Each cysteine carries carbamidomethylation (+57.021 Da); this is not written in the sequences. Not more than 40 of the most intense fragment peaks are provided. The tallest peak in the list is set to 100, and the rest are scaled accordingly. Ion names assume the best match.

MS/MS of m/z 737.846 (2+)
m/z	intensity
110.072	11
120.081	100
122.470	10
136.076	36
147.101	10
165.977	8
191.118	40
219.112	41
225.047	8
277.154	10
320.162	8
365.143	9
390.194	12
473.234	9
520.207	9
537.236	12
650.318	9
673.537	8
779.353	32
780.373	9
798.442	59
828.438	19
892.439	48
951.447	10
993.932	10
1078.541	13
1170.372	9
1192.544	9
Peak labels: y3 +NEK (390.194); y4 +M(ox) (537.236); y5 +I (650.318); y6 +E (779.353); y7 +L (892.439); b2 +FA (219.112); y4-CH4SO (473.234); y4-NH3 (520.207); y7-CH4SO (828.438); y9-CH4SO (1078.541); a2 (191.118); internal-YL (277.154); internal-NSY (365.143); immonium F (120.081); immonium Y (136.076)
Likeliest peptide: FANSYLEIM(ox)NEK
Estimated confidence: very high, 99%
Runners-up: n/a
Mods: oxidation on M9
Elemental formula: C65H99N15O22S
Monoisotopic mass: 1473.6810 Da
Explained intensity: 70%
Taxon: Bacillus amyloliquefaciens
Order not fixed by the main ion series: F1-A2, N3-Y5, N10-K12

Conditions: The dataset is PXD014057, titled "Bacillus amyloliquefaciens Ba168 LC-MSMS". organism=Bacillus amyloliquefaciens. Sample conditions: strain: Ba168 (CGMCC 6462); material: culture supernatant proteins; medium: inorganic nitrogen medium (glucose, ammonium sulfate); time: 72 h; extract: ammonium sulfate precipitate, tryptic digest. Digestion: trypsin. Run on Q Exactive.